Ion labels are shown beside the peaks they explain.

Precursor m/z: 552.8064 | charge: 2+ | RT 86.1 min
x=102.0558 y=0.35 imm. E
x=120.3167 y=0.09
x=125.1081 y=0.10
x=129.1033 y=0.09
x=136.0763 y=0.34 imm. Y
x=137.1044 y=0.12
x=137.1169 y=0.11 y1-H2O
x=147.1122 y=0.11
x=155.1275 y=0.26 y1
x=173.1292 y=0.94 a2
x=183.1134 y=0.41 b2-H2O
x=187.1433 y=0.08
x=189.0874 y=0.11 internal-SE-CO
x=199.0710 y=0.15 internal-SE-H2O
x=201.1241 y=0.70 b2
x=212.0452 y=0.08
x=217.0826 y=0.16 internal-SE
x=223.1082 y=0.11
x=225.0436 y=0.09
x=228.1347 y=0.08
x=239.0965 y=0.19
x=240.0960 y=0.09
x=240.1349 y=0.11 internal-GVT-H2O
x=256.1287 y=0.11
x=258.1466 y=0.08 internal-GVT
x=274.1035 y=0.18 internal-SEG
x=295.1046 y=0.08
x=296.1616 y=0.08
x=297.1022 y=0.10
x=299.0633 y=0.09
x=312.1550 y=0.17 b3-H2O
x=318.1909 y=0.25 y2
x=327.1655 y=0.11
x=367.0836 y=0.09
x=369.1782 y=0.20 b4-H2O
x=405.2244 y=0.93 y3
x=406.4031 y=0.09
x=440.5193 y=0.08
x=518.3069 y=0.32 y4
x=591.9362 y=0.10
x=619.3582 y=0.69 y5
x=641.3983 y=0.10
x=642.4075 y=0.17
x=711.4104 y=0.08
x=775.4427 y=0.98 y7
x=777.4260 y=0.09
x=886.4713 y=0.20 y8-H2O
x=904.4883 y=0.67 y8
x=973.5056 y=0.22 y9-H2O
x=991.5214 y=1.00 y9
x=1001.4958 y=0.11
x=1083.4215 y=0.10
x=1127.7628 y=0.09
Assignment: LSEGVTISYK[+8.0142] (prob. 0.99)
Precursor error: +2.6 ppm
Intensity explained: 77%
Bond coverage: 8 of 9
From protein: Integrin beta-1 (ITGB1, P05556)
Residues: 389-398
Species: Homo sapiens
Observed mass: 1103.598 Da

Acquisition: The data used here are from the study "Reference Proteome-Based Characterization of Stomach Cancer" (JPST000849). The biological source of the sample is Homo sapiens. Sample details: strain: MKN-74; material: cells; health: stomach cancer; fraction: fraction 7. The proteins underwent trypsin digestion. MS/MS on Q Exactive, fragmentation by HCD.